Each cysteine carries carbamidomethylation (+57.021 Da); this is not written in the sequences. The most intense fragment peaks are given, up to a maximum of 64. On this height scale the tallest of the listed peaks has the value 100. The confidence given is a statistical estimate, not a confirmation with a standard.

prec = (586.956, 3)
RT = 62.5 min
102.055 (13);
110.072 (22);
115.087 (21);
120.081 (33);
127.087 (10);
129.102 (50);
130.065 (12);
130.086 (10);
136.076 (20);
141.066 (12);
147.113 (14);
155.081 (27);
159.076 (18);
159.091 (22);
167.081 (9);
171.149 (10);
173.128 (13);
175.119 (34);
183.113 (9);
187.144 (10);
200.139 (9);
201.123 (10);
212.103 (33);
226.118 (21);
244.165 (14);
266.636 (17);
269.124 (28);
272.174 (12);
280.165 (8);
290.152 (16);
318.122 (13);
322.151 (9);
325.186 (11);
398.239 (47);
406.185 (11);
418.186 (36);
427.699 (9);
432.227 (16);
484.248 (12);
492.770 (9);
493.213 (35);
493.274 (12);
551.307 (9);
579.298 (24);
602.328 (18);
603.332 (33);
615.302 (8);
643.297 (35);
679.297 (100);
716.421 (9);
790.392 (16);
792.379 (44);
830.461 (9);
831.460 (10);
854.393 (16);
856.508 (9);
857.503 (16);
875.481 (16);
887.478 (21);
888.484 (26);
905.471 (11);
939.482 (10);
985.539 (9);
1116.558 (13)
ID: GRGM(+15.99)PQPNIIWSACR
How sure: very high, 99%
Modified residues: oxidation on M4; Molecular formula: C74H119N25O21S2; Cleavages seen: 8 of 14; Source protein: Platelet-derived growth factor receptor beta (PDGFRB, P09619); Position in protein: 438-452; Organism: Homo sapiens; Observed mass: 1757.846 Da; Residues whose order the peaks leave open: G1-M4, P5-Q6, P7-N8, A13-C14
Fragment assignments: {"679.297": "y5", "792.379": "y6", "418.186": "b4", "643.297": "b6", "493.213": "y4", "175.119": "y1", "579.298": "b6-CH4SO", "159.091": "immonium W", "854.393": "b8", "790.392": "b8-CH4SO", "318.122": "y2-NH3", "1116.558": "y9", "325.186": "int. PNI", "406.185": "y3", "905.471": "y7", "322.151": "b6++", "427.699": "b8++", "615.302": "a6"}

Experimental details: Species: Homo sapiens. Conditions of this sample: material: primary fibroblasts; treatment: untreated control; extract: cytoplasmic fraction; method: LC-MS/MS data-dependent, Q Exactive, label-free. Proteins were proteolysed with trypsin. The fragments were produced by HCD.